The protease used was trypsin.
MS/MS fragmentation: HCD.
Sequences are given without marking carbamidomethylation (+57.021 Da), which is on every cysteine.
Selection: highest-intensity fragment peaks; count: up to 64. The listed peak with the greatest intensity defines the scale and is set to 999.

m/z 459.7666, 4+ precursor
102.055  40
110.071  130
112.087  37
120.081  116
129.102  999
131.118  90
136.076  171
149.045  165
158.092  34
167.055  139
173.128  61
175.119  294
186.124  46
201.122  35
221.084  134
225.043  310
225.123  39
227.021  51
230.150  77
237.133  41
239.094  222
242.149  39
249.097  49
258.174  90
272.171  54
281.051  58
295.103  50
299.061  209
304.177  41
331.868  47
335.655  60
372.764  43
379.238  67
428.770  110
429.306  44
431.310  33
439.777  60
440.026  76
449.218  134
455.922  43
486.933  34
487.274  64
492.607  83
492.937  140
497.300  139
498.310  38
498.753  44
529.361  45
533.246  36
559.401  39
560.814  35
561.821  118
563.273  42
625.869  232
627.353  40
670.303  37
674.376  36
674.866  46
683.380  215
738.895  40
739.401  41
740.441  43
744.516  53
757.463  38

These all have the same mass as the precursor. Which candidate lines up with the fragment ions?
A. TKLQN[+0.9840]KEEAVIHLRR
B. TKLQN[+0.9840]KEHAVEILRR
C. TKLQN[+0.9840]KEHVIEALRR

C
b and y ions with a match: 8 for A, 9 for B and 12 for C.

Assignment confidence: high
Also possible: TKLQ[+0.9840]NKEHVIEALRR: very low
Assignments (best match):
y1 175.12
y10^2+ 625.87
y11^2+ 683.38
y8^2+ 497.30
immonium H 110.07
y9^2+ 561.82
y7^2+ 428.77
y4^2+ 258.17
b2 230.15
y6^2+ 379.24
y8^3+ 331.87
y11-17^2+ 674.87
y11^3+ 455.92
y6-17 740.44
y12-17^2+ isotope 739.40
y12-17^2+ 738.90
y5-17 627.35
immonium E 102.06
y6 757.46
y4-17 498.31
immonium R-17 112.09
y11-18^2+ 674.38
y1-17 158.09